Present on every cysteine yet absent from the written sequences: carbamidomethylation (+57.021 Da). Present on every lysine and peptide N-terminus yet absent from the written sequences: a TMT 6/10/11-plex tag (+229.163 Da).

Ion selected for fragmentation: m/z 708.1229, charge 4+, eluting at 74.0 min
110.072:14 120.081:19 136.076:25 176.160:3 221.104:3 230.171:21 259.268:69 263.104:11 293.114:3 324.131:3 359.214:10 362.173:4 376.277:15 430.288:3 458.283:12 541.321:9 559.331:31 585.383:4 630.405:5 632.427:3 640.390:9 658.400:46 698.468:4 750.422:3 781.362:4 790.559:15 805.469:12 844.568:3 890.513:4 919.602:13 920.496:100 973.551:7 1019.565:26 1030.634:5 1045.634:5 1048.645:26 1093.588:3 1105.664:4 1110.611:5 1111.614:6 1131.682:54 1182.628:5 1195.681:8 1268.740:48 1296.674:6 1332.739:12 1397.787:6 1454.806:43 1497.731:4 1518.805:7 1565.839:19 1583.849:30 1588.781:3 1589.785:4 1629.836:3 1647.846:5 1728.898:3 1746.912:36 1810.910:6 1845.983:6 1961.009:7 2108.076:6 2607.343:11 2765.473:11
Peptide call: EVTVFDVYEGEHM(+15.99)EEGKK
Reliability: 99%
Modified residues: oxidation on M13; Precursor mass error: +4.0 ppm; Intensity explained: 80%; Bonds covered: 15 of 17; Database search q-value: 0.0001; Source protein: Phenylalanine--tRNA ligase beta subunit (pheT, P17922); Protein's organism: Bacillus subtilis; Order not shown by the fragments: G10-E11, G16-K17
Matched peaks: 110.072 [imm H], 120.081 [imm F], 136.076 [imm Y], 230.171 [whole tag], 263.104 [int(FD)], 293.114 [int(YE)], 324.131 [int(GEH)], 359.214 [b1], 362.173 [int(VFD)], 376.277 [y1], 430.288 [a2], 458.283 [b2], 541.321 [b3-H2O], 559.331 [b3], 630.405 [a4], 640.390 [b4-H2O], 658.400 [b4], 790.559 [y3], 805.469 [b5], 919.602 [y4], 920.496 [b6], 1019.565 [b7], 1030.634 [y5-H2O], 1048.645 [y5], 1131.682 [y6-CH4SO], 1182.628 [b8], 1195.681 [y6], 1268.740 [y7-CH4SO], 1332.739 [y7], 1397.787 [y8-CH4SO], 1454.806 [y9-CH4SO], 1497.731 [b11], 1518.805 [y9], 1583.849 [y10-CH4SO], 1629.836 [y10-H2O], 1647.846 [y10], 1746.912 [y11-CH4SO], 1810.910 [y11], 1845.983 [y12-CH4SO], 1961.009 [y13-CH4SO], 2108.076 [y14-CH4SO]

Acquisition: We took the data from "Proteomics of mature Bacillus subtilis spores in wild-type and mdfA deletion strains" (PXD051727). Species: Bacillus subtilis PY79. The sample: strain: PY79; material: mature spores; extract: high pH reversed-phase peptide fraction; fraction: 3. Protein cleavage by trypsin. Run on Orbitrap Fusion.